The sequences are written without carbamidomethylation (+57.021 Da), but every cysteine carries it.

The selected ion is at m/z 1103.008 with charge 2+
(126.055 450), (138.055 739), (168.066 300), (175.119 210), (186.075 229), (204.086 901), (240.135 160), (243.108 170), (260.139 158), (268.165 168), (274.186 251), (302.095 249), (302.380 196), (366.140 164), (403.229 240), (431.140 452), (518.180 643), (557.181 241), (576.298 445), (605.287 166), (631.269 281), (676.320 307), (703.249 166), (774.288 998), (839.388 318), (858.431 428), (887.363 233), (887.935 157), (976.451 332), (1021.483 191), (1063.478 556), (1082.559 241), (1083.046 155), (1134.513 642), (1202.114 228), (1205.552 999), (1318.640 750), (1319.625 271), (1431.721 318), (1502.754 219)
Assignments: no assignments
Peptide candidates: unknown
Precursor neutral mass: 2204.001 Da

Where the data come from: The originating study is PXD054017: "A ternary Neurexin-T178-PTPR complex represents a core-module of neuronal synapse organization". The study covers Mus musculus and Rattus norvegicus. Peptides were generated by digestion with trypsin. Fragmentation used: HCD.